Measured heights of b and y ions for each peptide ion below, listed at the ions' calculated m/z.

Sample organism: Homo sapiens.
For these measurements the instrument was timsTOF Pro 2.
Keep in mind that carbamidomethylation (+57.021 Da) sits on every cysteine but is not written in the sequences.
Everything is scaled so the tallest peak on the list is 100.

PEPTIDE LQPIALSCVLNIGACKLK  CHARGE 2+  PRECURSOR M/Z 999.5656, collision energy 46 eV
(388.292 82%) <y3>
(523.324 100%) <b5>
(548.323 81%) <y4>
(636.408 70%) <b6>
(676.381 61%) <y6>
(883.471 26%) <b8>
(982.539 50%) <b9>
(1016.592 88%) <y9>
(1275.691 51%) <y11>
(1362.723 40%) <y12>
(1475.807 63%) <y13>

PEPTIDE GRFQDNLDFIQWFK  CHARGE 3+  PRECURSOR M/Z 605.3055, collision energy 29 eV
(214.130 35%) <b2>
(294.181 29%) <y2>
(359.667 40%) <b6++>
(361.198 31%) <b3>
(361.205 47%) <y5++>
(416.209 45%) <b7++>
(434.739 40%) <y6++>
(473.723 29%) <b8++>
(480.261 34%) <y3>
(489.257 28%) <b4>
(547.257 57%) <b9++>
(604.284 26%) <b5>
(608.319 100%) <y4>
(667.828 38%) <b11++>
(718.327 61%) <b6>
(721.403 30%) <y5>
(760.868 29%) <b12++>
(831.411 31%) <b7>
(868.472 63%) <y6>
(946.438 15%) <b8>
(983.499 64%) <y7>
(1093.506 19%) <b9>
(1096.583 3%) <y8>
(1206.590 22%) <b10>
(1210.625 18%) <y9>

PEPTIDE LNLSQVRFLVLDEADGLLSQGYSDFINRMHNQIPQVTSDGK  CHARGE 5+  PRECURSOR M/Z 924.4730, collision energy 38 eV
(228.134 100%) <b2>
(319.161 53%) <y3>
(341.218 51%) <b3>
(416.214 45%) <y8++>
(479.777 73%) <b8++>
(536.319 58%) <b9++>
(556.309 40%) <b5>
(585.853 88%) <b10++>
(606.309 41%) <y6>
(642.395 48%) <b11++>
(699.909 74%) <b12++>
(764.430 63%) <b13++>
(799.949 78%) <b14++>
(811.478 38%) <b7>
(831.421 30%) <y8>
(857.462 65%) <b15++>
(862.928 39%) <y15++>
(885.973 37%) <b16++>
(919.471 31%) <y16++>
(942.515 68%) <b17++>
(944.505 34%) <y9>
(958.547 52%) <b8>
(999.057 63%) <b18++>
(1071.631 49%) <b9>
(1106.602 44%) <b20++>
(1170.699 40%) <b10>
(1175.566 33%) <y20++>
(1204.077 58%) <y21++>
(1283.783 28%) <b11>
(1311.622 44%) <y23++>
(1398.810 35%) <b12>
(1546.249 23%) <y28++>

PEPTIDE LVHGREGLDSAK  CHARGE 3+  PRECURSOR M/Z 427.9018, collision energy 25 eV
(466.743 39%) <y9++>
(489.262 42%) <b9++>
(533.293 33%) <y5>
(535.273 100%) <y10++>
(584.807 32%) <y11++>
(590.314 24%) <y6>
(719.357 15%) <y7>
(932.480 25%) <y9>
(977.516 37%) <b9>

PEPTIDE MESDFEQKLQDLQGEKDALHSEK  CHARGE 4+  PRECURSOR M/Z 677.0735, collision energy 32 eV
(261.090 76%) <b2>
(363.187 41%) <y3>
(463.149 34%) <b4>
(464.248 54%) <y8++>
(500.246 34%) <y4>
(528.770 76%) <y9++>
(554.753 51%) <b9++>
(618.782 59%) <b10++>
(676.295 75%) <b11++>
(677.852 52%) <y12++>
(684.367 38%) <y6>
(735.365 81%) <y13++>
(739.260 42%) <b6>
(799.394 48%) <y7>
(855.936 100%) <y15++>
(867.319 63%) <b7>
(919.984 41%) <y16++>
(927.489 36%) <y8>
(953.946 51%) <b16++>
(984.013 69%) <y17++>
(1056.532 33%) <y9>
(1108.498 25%) <b9>
(1113.553 43%) <y10>
(1241.612 50%) <y11>

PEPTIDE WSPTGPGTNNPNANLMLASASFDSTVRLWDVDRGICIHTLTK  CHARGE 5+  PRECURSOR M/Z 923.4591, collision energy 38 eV
(248.160 60%) <y2>
(274.119 67%) <b2>
(462.292 43%) <y4>
(472.219 49%) <b4>
(529.241 84%) <b5>
(599.351 53%) <y5>
(626.293 26%) <b6>
(683.315 39%) <b7>
(706.888 100%) <y12++>
(784.362 34%) <b8>
(898.405 38%) <b9>
(1012.448 22%) <b10>
(1109.501 28%) <b11>
(1135.607 57%) <y19++>
(1193.121 57%) <y20++>
(1223.544 34%) <b12>
(1294.581 7%) <b13>
(1408.624 14%) <b14>

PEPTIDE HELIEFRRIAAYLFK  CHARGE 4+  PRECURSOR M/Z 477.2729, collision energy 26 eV
(294.181 63%) <y2>
(380.193 72%) <b3>
(493.277 39%) <b4>
(622.320 84%) <b5>
(641.366 73%) <y5>
(668.878 90%) <b11++>
(750.410 78%) <b12++>
(806.952 100%) <b13++>
(1081.590 55%) <b8>

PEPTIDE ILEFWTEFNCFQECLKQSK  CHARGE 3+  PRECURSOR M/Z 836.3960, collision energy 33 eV
(356.218 49%) <b3>
(510.761 64%) <y8++>
(689.366 28%) <b5>
(721.332 53%) <y11++>
(790.413 55%) <b6>
(794.866 55%) <y12++>
(859.387 62%) <y13++>
(892.456 54%) <y7>
(909.911 82%) <y14++>
(1002.951 53%) <y15++>
(1020.514 38%) <y8>
(1076.485 100%) <y16++>
(1141.006 57%) <y17++>

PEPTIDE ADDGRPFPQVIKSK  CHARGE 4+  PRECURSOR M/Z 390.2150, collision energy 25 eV
(234.145 30%) <y2>
(362.240 100%) <y3>
(475.324 64%) <y4>
(574.392 91%) <y5>
(702.451 47%) <y6>
(799.504 35%) <y7>

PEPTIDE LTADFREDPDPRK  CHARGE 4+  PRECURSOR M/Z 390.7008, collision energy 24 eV
(200.637 99%) <y3++>
(303.214 66%) <y2>
(306.677 82%) <y5++>
(400.267 91%) <y3>
(417.211 6%) <b7++>
(523.251 100%) <b9++>
(580.296 66%) <y9++>
(637.810 18%) <y10++>
(673.328 70%) <y11++>
(704.373 53%) <b6>
(948.442 38%) <b8>

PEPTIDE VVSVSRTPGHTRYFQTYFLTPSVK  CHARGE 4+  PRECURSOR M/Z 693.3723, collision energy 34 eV
(430.266 62%) <y4>
(528.292 68%) <y9++>
(531.314 34%) <y5>
(639.357 87%) <b12++>
(644.398 42%) <y6>
(729.425 67%) <b7>
(791.466 46%) <y7>
(794.423 75%) <b14++>
(825.438 63%) <y13++>
(826.478 21%) <b8>
(858.452 100%) <b15++>
(875.962 40%) <y14++>
(908.976 49%) <b16++>
(944.491 46%) <y15++>
(954.529 40%) <y8>
(973.002 36%) <y16++>
(990.508 58%) <b17++>
(1021.528 36%) <y17++>
(1072.052 64%) <y18++>

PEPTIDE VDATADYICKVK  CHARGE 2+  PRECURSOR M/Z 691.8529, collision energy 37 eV
(215.103 39%) <b2>
(246.181 26%) <y2>
(286.140 100%) <b3>
(374.276 22%) <y3>
(387.187 50%) <b4>
(458.225 23%) <b5>
(534.307 81%) <y4>
(573.251 23%) <b6>
(647.391 53%) <y5>
(736.315 49%) <b7>
(810.454 95%) <y6>
(849.399 23%) <b8>
(925.481 97%) <y7>
(996.518 96%) <y8>
(1009.430 13%) <b9>
(1097.566 73%) <y9>
(1137.525 21%) <b10>
(1168.603 67%) <y10>
(1236.593 30%) <b11>
(1283.630 28%) <y11>

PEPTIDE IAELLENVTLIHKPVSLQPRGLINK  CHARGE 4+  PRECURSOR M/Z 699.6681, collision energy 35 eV
(314.171 53%) <b3>
(399.253 42%) <y7++>
(427.255 36%) <b4>
(487.324 36%) <y4>
(612.875 45%) <y11++>
(661.401 100%) <y12++>
(669.382 26%) <b6>
(700.446 18%) <y6>
(725.449 34%) <y13++>
(793.978 83%) <y14++>
(797.499 18%) <y7>
(850.520 35%) <y15++>
(907.062 42%) <y16++>
(925.558 33%) <y8>
(957.586 30%) <y17++>
(1000.083 26%) <b18++>
(1064.142 25%) <y19++>
(1125.674 22%) <y10>
(1128.663 7%) <y20++>
(1185.205 31%) <y21++>
(1211.713 17%) <b22++>
(1224.742 4%) <y11>
(1321.795 29%) <y12>

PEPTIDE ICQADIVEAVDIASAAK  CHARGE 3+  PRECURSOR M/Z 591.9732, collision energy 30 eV
(376.219 49%) <y4>
(402.181 37%) <b3>
(447.256 49%) <y5>
(560.340 58%) <y6>
(588.245 53%) <b5>
(675.367 55%) <y7>
(701.329 30%) <b6>
(774.436 34%) <y8>
(800.397 33%) <b7>
(830.914 100%) <y16++>
(845.473 85%) <y9>
(929.440 65%) <b8>
(974.515 81%) <y10>
(1000.477 15%) <b9>
(1073.584 53%) <y11>
(1214.572 45%) <b11>